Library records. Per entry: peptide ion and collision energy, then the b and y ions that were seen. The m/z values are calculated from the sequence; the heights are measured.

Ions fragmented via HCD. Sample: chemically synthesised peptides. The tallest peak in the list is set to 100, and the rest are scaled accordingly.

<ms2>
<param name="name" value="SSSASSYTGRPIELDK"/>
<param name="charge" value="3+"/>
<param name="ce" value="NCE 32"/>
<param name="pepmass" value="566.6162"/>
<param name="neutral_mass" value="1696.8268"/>
<mz>147.113 175.071 262.103 262.140 333.140 375.224 464.267 504.266 514.790 596.322 639.838 683.354 714.403 718.873 762.389 805.905 927.526 1028.573 1191.637 1278.669 1365.701</mz>
<I>34 43 3 26 3 15 7 7 10 27 39 99 10 58 100 14 9 12 5 4 4</I>
<label>"y1" "b2" "b3" "y2" "b4" "y3" "y8²⁺" "y4" "y9²⁺" "y10²⁺" "y11²⁺" "y12²⁺" "y6" "y13²⁺" "y14²⁺" "y15²⁺" "y8" "y9" "y10" "y11" "y12"</label>
</ms2>

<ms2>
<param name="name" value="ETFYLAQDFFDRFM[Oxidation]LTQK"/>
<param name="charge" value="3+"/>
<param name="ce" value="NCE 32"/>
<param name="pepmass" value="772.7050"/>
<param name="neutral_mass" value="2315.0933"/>
<mz>147.113 231.098 275.171 376.219 378.166 489.303 541.229 601.305 674.840 732.353 783.407 796.382 831.901 888.443 939.508 969.975 1043.509 1054.535 1201.603 1348.672</mz>
<I>9 14 9 13 13 4 5 3 13 15 1 28 100 71 7 35 19 2 2 3</I>
<label>"y1" "b2" "y2" "y3" "b3" "y4" "b4" "y9²⁺" "y10²⁺" "y11²⁺" "y6" "y12²⁺" "y13²⁺" "y14²⁺" "y7" "y15²⁺" "y16²⁺" "y8" "y9" "y10"</label>
</ms2>

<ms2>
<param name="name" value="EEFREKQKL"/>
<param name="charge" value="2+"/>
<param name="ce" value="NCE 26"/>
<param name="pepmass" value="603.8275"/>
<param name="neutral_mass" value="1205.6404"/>
<mz>259.092 260.197 388.255 474.233 474.785 516.350 538.280 539.306 691.305 819.400 947.458</mz>
<I>3 18 4 4 25 4 100 5 5 20 36</I>
<label>"b2" "y2" "y3" "b7²⁺" "y7²⁺" "y4" "b8²⁺" "y8²⁺" "b5" "b6" "b7"</label>
</ms2>

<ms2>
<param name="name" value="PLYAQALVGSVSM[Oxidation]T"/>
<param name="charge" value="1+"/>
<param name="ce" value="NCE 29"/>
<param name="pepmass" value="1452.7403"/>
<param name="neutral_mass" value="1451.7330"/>
<mz>211.144 267.101 354.133 374.207 445.245 453.201 540.233 573.303 597.255 644.340 696.323 757.424 809.407 856.493 880.444 913.514 1000.546 1008.503 1079.540 1099.615 1186.647 1333.682</mz>
<I>7 3 6 19 25 2 2 45 7 86 14 100 11 80 8 23 13 4 2 4 5 3</I>
<label>"b2" "y2" "y3" "b3" "b4" "y4" "y5" "b5" "y6" "b6" "y7" "b7" "y8" "b8" "y9" "b9" "b10" "y10" "y11" "b11" "b12" "b13"</label>
</ms2>

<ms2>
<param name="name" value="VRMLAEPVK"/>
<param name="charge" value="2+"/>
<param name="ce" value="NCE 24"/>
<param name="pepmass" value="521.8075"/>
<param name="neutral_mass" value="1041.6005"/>
<mz>147.113 246.181 256.177 343.234 350.694 399.221 472.273 472.277 500.301 543.314 571.338 656.398 700.381 787.438 797.434 896.502</mz>
<I>50 3 4 62 6 24 1 1 7 3 8 1 100 7 4 66</I>
<label>"y1" "y2" "b2" "y3" "b6²⁺" "b7²⁺" "y8²⁺" "y4" "b4" "y5" "b5" "y6" "b6" "y7" "b7" "b8"</label>
</ms2>

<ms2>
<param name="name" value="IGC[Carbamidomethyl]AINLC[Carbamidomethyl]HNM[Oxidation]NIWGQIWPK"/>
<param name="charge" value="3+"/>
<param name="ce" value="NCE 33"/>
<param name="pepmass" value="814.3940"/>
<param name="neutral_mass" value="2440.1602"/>
<mz>147.113 171.113 244.166 331.143 402.181 430.245 515.265 543.329 629.308 707.805 728.409 770.380 850.395 906.937 914.488 963.959 1020.501 1027.572 1056.019 1141.615 1164.545 1402.694 1414.602</mz>
<I>19 14 100 36 20 44 2 8 3 9 24 9 11 2 38 13 12 7 3 7 12 3 3</I>
<label>"y1" "b2" "y2" "b3" "b4" "y3" "b5" "y4" "b6" "b12²⁺" "y6" "y12²⁺" "y13²⁺" "y14²⁺" "y7" "y15²⁺" "y16²⁺" "y8" "y17²⁺" "y9" "y19²⁺" "y11" "b12"</label>
</ms2>

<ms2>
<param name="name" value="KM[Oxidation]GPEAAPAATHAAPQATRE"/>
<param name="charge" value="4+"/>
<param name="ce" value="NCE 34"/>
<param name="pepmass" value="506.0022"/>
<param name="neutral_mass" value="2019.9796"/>
<mz>148.060 215.610 238.627 276.138 280.131 302.656 304.162 315.649 333.159 351.182 386.701 399.694 405.209 430.212 435.213 440.893 464.572 476.246 490.749 531.266 541.273 559.254 576.791 589.785 604.305 612.310 625.303 625.316 630.292 660.836 696.355 701.358 731.873 772.395 843.432 980.491 1041.503 1081.538 1152.576 1223.613</mz>
<I>3 1 1 4 9 1 2 12 5 65 3 1 8 2 4 32 1 29 23 8 11 30 17 2 16 31 3 3 76 100 3 92 1 31 31 12 1 4 2 1</I>
<label>"y1" "b4²⁺" "y4²⁺" "b2" "b5²⁺" "y5²⁺" "y2" "b6²⁺" "b3" "y6²⁺" "y7²⁺" "b8²⁺" "y3" "b4" "b9²⁺" "y13³⁺" "y14³⁺" "y4" "y9²⁺" "y16³⁺" "y10²⁺" "b5" "y11²⁺" "b12²⁺" "y5" "y12²⁺" "b13²⁺" "b19³⁺" "b6" "y13²⁺" "y14²⁺" "y6" "y15²⁺" "y7" "y8" "y9" "b11" "y10" "y11" "y12"</label>
</ms2>

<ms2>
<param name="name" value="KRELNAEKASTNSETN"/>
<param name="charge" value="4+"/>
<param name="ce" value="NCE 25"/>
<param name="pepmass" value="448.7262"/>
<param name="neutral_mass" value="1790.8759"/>
<mz>133.061 234.108 356.709 421.230 448.241 477.251 485.277 520.266 520.796 553.948 564.312 614.836 641.373 671.857 715.373 779.895 841.453</mz>
<I>100 22 3 7 29 34 7 48 6 55 6 9 4 42 61 72 4</I>
<label>"y1" "y2" "b6²⁺" "b7²⁺" "b12³⁺" "b13³⁺" "b8²⁺" "b14³⁺" "b9²⁺" "b15³⁺" "b10²⁺" "b11²⁺" "b5" "b12²⁺" "b13²⁺" "b14²⁺" "b7"</label>
</ms2>

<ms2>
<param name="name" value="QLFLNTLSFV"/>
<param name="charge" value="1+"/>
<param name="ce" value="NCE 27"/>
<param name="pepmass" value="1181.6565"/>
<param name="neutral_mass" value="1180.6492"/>
<mz>242.150 389.218 616.345 717.393 830.477 917.509 1064.578</mz>
<I>25 48 28 38 52 36 100</I>
<label>"b2" "b3" "b5" "b6" "b7" "b8" "b9"</label>
</ms2>

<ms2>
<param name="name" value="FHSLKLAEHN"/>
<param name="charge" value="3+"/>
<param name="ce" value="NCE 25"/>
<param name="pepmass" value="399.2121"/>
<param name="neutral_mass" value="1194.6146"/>
<mz>133.061 235.603 270.120 285.135 292.145 307.176 356.193 363.719 372.167 412.735 456.251 463.758 470.199 485.251 524.780 532.288 583.283 613.346 711.378 824.462 911.495 926.509</mz>
<I>24 1 30 100 26 8 21 21 32 6 91 11 87 15 77 19 52 14 10 3 3 1</I>
<label>"y1" "y4²⁺" "y2" "b2" "y5²⁺" "b5²⁺" "y6²⁺" "b6²⁺" "b3" "y7²⁺" "y8²⁺" "b8²⁺" "y4" "b4" "y9²⁺" "b9²⁺" "y5" "b5" "y6" "y7" "y8" "b8"</label>
</ms2>

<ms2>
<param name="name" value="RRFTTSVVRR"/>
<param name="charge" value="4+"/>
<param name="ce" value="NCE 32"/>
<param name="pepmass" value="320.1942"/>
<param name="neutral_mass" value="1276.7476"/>
<mz>157.108 175.119 215.648 230.643 265.182 281.166 308.698 313.210 331.690 359.222 374.556 375.206 409.746 424.741 460.278 474.275 483.280 561.331 616.389</mz>
<I>22 100 4 3 8 7 25 4 9 24 16 20 20 9 13 5 6 5 4</I>
<label>"b2²⁺" "y1" "y3²⁺" "b3²⁺" "y4²⁺" "b4²⁺" "y5²⁺" "b2" "b5²⁺" "y6²⁺" "y9³⁺" "b6²⁺" "y7²⁺" "b7²⁺" "b3" "b8²⁺" "y8²⁺" "y9²⁺" "y5"</label>
</ms2>

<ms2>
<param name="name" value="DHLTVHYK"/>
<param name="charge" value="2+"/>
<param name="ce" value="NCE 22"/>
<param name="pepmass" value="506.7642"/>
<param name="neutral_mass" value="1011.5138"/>
<mz>147.113 253.093 310.176 366.177 433.711 447.235 449.251 546.303 566.293 647.351 703.352 760.435 866.416</mz>
<I>25 58 18 39 9 18 74 5 8 68 18 100 24</I>
<label>"y1" "b2" "y2" "b3" "b7²⁺" "y3" "y7²⁺" "y4" "b5" "y5" "b6" "y6" "b7"</label>
</ms2>

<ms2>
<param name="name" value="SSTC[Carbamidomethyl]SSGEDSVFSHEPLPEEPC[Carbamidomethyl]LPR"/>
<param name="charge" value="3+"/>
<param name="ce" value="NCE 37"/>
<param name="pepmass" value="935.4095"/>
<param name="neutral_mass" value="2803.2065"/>
<mz>175.071 175.119 272.172 276.119 321.673 385.256 436.150 499.242 523.182 545.286 642.339 737.361 771.382 780.877 854.412 900.424 947.462 997.477 1004.975 1069.497 1098.007 1110.561 1141.523 1185.039 1207.614 1265.055 1336.657 1473.715 1560.748 1707.816</mz>
<I>13 6 15 1 2 4 2 7 1 2 67 2 21 2 1 8 3 66 1 1 1 6 3 3 100 1 16 7 8 4</I>
<label>"b2" "y1" "y2" "b3" "y5²⁺" "y3" "b4" "y8²⁺" "b5" "y4" "y5" "y12²⁺" "y6" "y13²⁺" "y14²⁺" "y7" "y16²⁺" "y8" "y17²⁺" "y18²⁺" "y19²⁺" "y9" "y20²⁺" "y21²⁺" "y10" "y22²⁺" "y11" "y12" "y13" "y14"</label>
</ms2>

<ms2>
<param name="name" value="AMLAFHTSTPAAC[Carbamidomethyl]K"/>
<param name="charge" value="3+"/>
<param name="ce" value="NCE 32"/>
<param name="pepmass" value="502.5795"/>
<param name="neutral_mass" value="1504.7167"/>
<mz>147.113 203.085 273.639 307.143 316.169 378.181 387.206 449.218 486.732 529.260 546.270 560.266 595.785 600.298 647.318 652.327 680.313 717.847 734.350 835.398 972.457 1119.525 1190.562</mz>
<I>51 73 29 67 17 35 3 19 80 6 97 30 46 4 16 100 2 13 48 75 20 3 2</I>
<label>"y1" "b2" "y5²⁺" "y2" "b3" "y3" "b4" "y4" "y9²⁺" "b10²⁺" "y5" "y10²⁺" "y11²⁺" "b12²⁺" "y6" "y12²⁺" "b13²⁺" "y13²⁺" "y7" "y8" "y9" "y10" "y11"</label>
</ms2>